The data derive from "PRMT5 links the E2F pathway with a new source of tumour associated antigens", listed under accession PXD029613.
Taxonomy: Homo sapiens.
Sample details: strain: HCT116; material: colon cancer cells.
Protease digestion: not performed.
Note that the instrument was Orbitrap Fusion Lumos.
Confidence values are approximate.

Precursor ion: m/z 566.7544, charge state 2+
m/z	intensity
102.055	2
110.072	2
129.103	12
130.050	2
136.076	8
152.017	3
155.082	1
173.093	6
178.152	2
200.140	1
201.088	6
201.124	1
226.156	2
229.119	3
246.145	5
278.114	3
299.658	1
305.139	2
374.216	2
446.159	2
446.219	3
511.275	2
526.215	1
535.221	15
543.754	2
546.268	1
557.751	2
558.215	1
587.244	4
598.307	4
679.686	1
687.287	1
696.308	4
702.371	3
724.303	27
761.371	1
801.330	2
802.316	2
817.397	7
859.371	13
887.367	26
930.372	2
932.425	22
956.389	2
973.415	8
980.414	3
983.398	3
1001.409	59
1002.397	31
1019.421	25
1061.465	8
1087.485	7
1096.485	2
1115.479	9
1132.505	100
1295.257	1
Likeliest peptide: AEDDRHYNI, probability 99%
Share of listed intensity explained: 68%; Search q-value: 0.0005; Protein: Ubiquitin thioesterase otulin (OTULIN, Q96BN8); Location: 334-342; Measured neutral mass: 1131.494 Da
Identified fragments: immonium E at 102.06 | immonium H at 110.07 | immonium Y at 136.08 | a2 at 173.09 | b2 at 201.09 | y2-NH3 at 229.12 | y2 at 246.15 | internal YN at 278.11 | y4 at 546.27 | parent-H2O++ at 557.75 | b5 at 587.24 | a6 at 696.31 | y5 at 702.37 | b6 at 724.30 | y6 at 817.40 | a7 at 859.37 | b7 at 887.37 | y7 at 932.43 | a8 at 973.42 | b8-H2O at 983.40 | b8 at 1001.41 | y8 at 1061.47 | parent at 1132.51